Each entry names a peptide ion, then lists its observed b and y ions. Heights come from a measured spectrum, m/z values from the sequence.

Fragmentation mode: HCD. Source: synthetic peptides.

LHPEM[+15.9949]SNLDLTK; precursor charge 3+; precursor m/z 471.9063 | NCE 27
* 147.113; 25 = y1
* 239.126; 2 = b4 2+
* 248.160; 32 = y2
* 251.150; 100 = b2
* 295.181; 6 = y5 2+
* 312.644; 34 = b5 2+
* 348.203; 2 = b3
* 352.203; 1 = y6 2+
* 356.160; 4 = b6 2+
* 361.245; 41 = y3
* 395.719; 1 = y7 2+
* 413.182; 10 = b7 2+
* 469.237; 1 = y8 2+
* 469.724; 4 = b8 2+
* 476.271; 83 = y4
* 477.246; 41 = b4
* 527.237; 2 = b9 2+
* 533.758; 1 = y9 2+
* 582.284; 33 = y10 2+
* 589.356; 74 = y5
* 624.281; 30 = b5
* 650.814; 1 = y11 2+
* 703.398; 20 = y6
* 711.313; 7 = b6
* 790.430; 22 = y7
* 825.356; 18 = b7
* 937.466; 3 = y8
* 1053.467; 3 = b9
* 1066.509; 2 = y9

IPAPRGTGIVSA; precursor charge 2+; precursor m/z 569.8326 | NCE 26
* 177.087; 83 = y2
* 211.144; 12 = b2
* 276.155; 17 = y3
* 282.181; 9 = b3
* 375.716; 9 = b8 2+
* 429.246; 2 = y9 2+
* 432.259; 25 = b9 2+
* 481.793; 61 = b10 2+
* 513.291; 95 = y11 2+
* 525.309; 31 = b11 2+
* 750.426; 18 = b8
* 857.484; 27 = y9
* 863.510; 74 = b9
* 928.521; 26 = y10
* 962.578; 100 = b10
* 1025.574; 27 = y11

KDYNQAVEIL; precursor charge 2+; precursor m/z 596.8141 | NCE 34
* 132.102; 71 = y1
* 244.129; 4 = b2
* 245.186; 49 = y2
* 325.151; 29 = b5 2+
* 360.669; 36 = b6 2+
* 374.229; 2 = y3
* 407.193; 5 = b3
* 410.203; 6 = b7 2+
* 473.297; 1 = y4
* 474.725; 2 = b8 2+
* 521.235; 5 = b4
* 649.294; 28 = b5
* 720.331; 60 = b6
* 819.400; 57 = b7
* 948.442; 100 = b8
* 1061.526; 10 = b9